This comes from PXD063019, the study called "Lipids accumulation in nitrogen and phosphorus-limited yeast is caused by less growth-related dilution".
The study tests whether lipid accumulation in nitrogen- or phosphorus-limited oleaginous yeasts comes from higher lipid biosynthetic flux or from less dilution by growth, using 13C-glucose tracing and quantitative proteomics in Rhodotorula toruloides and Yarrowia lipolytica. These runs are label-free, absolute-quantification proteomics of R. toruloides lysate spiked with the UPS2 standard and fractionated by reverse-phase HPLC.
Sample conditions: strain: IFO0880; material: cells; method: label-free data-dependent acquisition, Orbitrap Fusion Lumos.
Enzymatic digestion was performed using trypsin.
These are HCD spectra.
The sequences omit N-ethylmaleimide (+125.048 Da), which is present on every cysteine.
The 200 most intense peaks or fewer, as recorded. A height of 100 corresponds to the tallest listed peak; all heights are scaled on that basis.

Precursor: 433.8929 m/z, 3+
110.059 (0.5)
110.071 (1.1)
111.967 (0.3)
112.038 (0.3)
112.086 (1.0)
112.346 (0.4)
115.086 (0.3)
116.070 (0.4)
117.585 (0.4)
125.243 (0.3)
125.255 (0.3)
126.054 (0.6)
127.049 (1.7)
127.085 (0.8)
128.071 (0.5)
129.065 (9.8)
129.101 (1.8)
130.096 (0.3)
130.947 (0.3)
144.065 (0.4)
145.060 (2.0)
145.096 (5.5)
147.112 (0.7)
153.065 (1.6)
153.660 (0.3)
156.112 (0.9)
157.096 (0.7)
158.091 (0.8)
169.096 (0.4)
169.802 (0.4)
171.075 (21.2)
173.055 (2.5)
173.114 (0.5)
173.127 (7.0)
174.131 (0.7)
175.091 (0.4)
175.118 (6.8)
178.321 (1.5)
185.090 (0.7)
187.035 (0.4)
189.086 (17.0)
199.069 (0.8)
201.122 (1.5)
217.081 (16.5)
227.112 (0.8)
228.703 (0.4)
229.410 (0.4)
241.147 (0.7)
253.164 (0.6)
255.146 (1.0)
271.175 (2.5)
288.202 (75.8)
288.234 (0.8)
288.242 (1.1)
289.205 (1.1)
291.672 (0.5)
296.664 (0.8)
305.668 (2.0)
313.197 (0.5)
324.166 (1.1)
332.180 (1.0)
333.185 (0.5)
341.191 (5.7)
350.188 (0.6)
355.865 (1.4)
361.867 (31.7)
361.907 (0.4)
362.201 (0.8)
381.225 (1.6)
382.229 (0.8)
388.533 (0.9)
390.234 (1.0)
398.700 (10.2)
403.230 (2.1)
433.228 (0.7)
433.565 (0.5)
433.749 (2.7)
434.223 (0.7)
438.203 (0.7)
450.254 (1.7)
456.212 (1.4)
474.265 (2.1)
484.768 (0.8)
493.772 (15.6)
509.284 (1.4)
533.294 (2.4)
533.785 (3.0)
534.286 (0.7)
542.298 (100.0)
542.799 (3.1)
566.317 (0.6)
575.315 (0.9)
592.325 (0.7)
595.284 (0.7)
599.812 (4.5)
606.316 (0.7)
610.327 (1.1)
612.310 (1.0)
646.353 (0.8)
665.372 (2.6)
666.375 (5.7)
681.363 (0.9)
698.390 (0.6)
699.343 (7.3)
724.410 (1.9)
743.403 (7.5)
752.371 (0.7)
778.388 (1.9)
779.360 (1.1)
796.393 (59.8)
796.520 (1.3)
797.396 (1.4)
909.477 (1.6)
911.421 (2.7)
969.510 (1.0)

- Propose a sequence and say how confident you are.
  * TDPSRPATADIR (99%)

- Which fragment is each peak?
  175.118: y1 | 288.202: y2 | 403.230: y3 | 474.265: y4 | 575.315: y5 | 646.353: y6 | 743.403: y7 | 450.254: y8++ | 493.772: y9++ | 542.298: y10++ | 361.867: y10+++ | 599.812: y11++ | 217.081: b2 | 158.091: y1-NH3 | 271.175: y2-NH3 | 969.510: y9-NH3 | 484.768: y9-H2O++ | 533.294: y10-H2O++ | 533.785: y10-NH3++ | 199.069: b2-H2O | 189.086: a2 | 157.096: internal-PS-CO | 169.096: internal-PA | 185.090: internal-PS | 341.191: internal-PSR | 509.284: internal-PSRPA | 610.327: internal-PSRPAT | 112.086: imm. R-NH3 | 289.205: y2 isotope | 362.201: y10+++ isotope | 534.286: y10-NH3++ isotope | 542.799: y10++ isotope